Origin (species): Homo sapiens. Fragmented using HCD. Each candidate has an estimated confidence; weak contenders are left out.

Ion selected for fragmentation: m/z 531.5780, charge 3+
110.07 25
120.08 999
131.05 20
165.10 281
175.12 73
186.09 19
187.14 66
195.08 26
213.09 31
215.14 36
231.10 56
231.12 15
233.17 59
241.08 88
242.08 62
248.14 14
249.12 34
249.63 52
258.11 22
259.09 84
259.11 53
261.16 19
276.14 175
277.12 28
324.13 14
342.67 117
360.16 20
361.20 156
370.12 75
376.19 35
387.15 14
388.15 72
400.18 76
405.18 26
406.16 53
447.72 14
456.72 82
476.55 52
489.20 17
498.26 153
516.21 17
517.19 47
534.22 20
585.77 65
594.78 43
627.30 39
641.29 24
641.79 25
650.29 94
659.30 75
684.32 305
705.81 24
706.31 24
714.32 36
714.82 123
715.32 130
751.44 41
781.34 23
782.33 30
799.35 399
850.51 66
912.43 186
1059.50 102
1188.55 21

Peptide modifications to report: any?
No reportable modification.

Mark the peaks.
mz,ion
120.08,Imm-F
799.35,y6
684.32,y5
912.43,y7
276.14,b2
361.20,y2
498.26,y3
715.32,y11-NH3(2+) 13C
714.82,y11-NH3(2+)
342.67,y5(2+)
1059.50,y8
650.29,y10-H2O(2+)
241.08,internal EE-H2O
259.09,internal EE
456.72,y7(2+)
400.18,y6(2+)
659.30,y10(2+)
175.12,y1
388.15,b3-NH3
585.77,y9-H2O(2+)
233.17,internal FL-CO
231.10,internal EE-CO
406.16,internal EEF
259.11,b2-NH3
249.63,y3(2+)
517.19,b4-NH3
594.78,y9(2+)
627.30,y4
714.32,y11-H2O(2+)
376.19,internal FLD
249.12,internal EF-CO
782.33,y6-NH3
277.12,internal EF
405.18,b3
110.07,Imm-H
781.34,y6-H2O
258.11,internal QE
1188.55,y9
534.22,b4
261.16,internal FL
516.21,b4-H2O
248.14,a2
387.15,internal QEE
324.13,internal GEH
447.72,y7-H2O(2+)

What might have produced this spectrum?
FQEEFLDGEHWR, 99%

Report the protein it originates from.
Calreticulin-3 (CALR3, Q96L12), residues 23 to 34.

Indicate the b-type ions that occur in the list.
b2, b3 and b4.